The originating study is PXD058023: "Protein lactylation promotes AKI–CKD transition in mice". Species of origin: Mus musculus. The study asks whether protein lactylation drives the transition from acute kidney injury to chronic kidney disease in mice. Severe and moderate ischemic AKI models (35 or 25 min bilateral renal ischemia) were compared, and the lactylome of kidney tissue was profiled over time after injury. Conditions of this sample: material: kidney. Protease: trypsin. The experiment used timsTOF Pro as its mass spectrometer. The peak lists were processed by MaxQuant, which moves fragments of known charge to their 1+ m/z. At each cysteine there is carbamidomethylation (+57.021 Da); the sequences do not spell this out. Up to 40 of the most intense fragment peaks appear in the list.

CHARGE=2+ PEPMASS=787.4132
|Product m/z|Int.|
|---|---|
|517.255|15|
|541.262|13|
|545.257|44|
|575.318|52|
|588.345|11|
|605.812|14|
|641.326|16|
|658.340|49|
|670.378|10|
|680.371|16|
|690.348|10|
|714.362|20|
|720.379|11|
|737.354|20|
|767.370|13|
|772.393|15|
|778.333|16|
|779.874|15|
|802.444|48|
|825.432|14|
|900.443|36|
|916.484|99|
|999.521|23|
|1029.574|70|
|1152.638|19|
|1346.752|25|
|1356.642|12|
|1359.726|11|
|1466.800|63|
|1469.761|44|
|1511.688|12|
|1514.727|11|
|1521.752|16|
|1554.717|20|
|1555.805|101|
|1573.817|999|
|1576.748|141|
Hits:
* SQDK(hib)LNQVSNNIK [80%]
* something unlisted [20%]
Assignments: {"545.257": "b_4", "575.318": "y_5", "641.326": "b_5-NH3", "658.340": "b_5", "714.362": "b_12 2+", "772.393": "b_6", "802.444": "y_7", "900.443": "b_7", "916.484": "y_8", "999.521": "b_8", "1029.574": "y_9", "1469.761": "y_12-NH3", "1573.817": "prec"}